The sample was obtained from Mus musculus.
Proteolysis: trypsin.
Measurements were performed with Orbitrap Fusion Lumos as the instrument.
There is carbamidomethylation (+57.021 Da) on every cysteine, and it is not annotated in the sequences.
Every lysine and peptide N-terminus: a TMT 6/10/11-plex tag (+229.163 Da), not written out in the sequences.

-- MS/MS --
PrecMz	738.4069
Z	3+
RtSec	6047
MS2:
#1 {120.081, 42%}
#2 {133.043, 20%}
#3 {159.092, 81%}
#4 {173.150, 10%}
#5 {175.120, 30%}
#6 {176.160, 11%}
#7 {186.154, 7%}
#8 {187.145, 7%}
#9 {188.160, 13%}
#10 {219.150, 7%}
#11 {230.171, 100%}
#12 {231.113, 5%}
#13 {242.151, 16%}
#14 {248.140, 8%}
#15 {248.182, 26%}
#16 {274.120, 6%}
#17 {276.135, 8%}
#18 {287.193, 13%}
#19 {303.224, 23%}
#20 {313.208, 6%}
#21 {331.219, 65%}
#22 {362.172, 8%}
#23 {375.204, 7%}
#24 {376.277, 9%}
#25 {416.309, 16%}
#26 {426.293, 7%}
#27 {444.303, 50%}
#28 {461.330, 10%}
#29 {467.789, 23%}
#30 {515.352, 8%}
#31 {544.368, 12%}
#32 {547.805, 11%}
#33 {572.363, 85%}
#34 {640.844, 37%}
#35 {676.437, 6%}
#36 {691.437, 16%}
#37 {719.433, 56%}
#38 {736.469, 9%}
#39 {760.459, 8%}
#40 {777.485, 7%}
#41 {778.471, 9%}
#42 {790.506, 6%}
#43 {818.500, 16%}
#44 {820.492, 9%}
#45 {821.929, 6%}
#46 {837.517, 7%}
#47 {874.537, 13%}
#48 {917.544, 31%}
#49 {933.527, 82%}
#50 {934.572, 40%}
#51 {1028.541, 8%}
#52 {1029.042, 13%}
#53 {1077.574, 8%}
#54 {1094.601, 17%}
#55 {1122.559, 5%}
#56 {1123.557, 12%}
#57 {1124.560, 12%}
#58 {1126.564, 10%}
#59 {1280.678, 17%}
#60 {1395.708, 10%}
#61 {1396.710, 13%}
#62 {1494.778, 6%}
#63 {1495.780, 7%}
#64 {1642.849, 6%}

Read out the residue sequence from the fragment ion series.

A precursor at m/z 738.4069 with charge 3+ means a neutral mass of 2212.199 Da.

y ladder, starting at 19.018 for water plus a proton, read from the C-terminus:
y? 736.469: +717.451 = a gap that this step does not resolve
y? 837.517: +101.048 = T
y? 934.572: +97.055 = P
y? 1094.601: +160.029 = C(+57.02)
y? 1280.678: +186.077 = W
y? 1395.708: +115.030 = D
y? 1494.778: +99.070 = V
Step from the last y ion to MH+: 718.43 = a gap that this step does not resolve

The b ions, taken from the N-terminus, build up from a proton (1.007):
b1 331.219: +330.212 = T with the terminal +229.16
b2 444.303: +113.084 = L/I
b3 572.363: +128.060 = Q
b4 719.433: +147.070 = F
b5 818.500: +99.067 = V
b6 933.527: +115.027 = D

That gives TLQFVDWCPT[717.451]; these steps do not settle the rest. L is written for L/I.

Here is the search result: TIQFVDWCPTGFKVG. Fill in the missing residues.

Gap 717.451 -> GFK[TMT6plex]VG (717.438)
Total: 2212.176 Da calculated, 2212.199 Da from the precursor.

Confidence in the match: 0.90
Marked peaks:
m/z 120.081: immonium F
m/z 133.043: immonium C(cam)
m/z 159.092: immonium W
m/z 230.171: whole tag
m/z 242.151: internal IQ
m/z 248.140: internal QF-CO
m/z 276.135: internal QF
m/z 303.224: a_1
m/z 331.219: b_1
m/z 362.172: internal FVD
m/z 375.204: internal QFV
m/z 416.309: a_2
m/z 426.293: b_2-H2O
m/z 444.303: b_2
m/z 467.789: y_7(2+)
m/z 515.352: y_3-NH3
m/z 544.368: a_3
m/z 547.805: y_8(2+)
m/z 572.363: b_3
m/z 640.844: y_9(2+)
m/z 691.437: a_4
m/z 719.433: b_4
m/z 736.469: y_5
m/z 760.459: internal PTGFK
m/z 790.506: a_5
m/z 818.500: b_5
m/z 820.492: y_6-NH3
m/z 837.517: y_6
m/z 917.544: y_7-NH3
m/z 933.527: b_6
m/z 934.572: y_7
m/z 1077.574: y_8-NH3
m/z 1094.601: y_8
m/z 1280.678: y_9
m/z 1395.708: y_10
m/z 1396.710: y_10 13C
m/z 1494.778: y_11
m/z 1495.780: y_11 13C